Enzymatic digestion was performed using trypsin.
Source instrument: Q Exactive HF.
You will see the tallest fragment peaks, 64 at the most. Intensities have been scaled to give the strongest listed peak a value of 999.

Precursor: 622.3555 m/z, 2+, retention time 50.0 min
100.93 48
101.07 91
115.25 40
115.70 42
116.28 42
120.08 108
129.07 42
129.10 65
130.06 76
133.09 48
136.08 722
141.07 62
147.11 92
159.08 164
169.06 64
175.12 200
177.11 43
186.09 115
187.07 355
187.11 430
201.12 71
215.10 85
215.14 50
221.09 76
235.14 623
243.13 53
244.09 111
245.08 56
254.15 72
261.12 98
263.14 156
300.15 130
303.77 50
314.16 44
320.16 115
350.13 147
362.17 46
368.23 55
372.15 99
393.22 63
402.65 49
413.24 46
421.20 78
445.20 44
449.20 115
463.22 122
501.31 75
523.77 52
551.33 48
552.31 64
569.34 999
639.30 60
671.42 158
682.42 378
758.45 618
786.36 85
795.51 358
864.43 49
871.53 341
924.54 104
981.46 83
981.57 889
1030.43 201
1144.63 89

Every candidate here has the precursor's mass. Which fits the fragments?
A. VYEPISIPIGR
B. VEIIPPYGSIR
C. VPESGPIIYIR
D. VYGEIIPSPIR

Final answer: D, VYGEIIPSPIR.

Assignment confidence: 99%
Assignments:
| m/z | ion |
|---|---|
| 136.08 | imm Y |
| 159.08 | internal GE-CO |
| 169.06 | internal GE-H2O |
| 175.12 | y1+ |
| 187.07 | internal GE |
| 215.14 | internal EI-CO |
| 221.09 | internal YG |
| 235.14 | a2+ |
| 243.13 | internal EI |
| 263.14 | b2+ |
| 300.15 | internal GEI |
| 320.16 | b3+ |
| 350.13 | internal YGE |
| 368.23 | y3-NH3+ |
| 413.24 | internal GEII |
| 421.20 | a4+ |
| 449.20 | b4+ |
| 463.22 | internal YGEI |
| 551.33 | y5-H2O+ |
| 552.31 | y5-NH3+ |
| 569.34 | y5+ |
| 682.42 | y6+ |
| 795.51 | y7+ |
| 924.54 | y8+ |
| 981.57 | y9+ |
| 1144.63 | y10+ |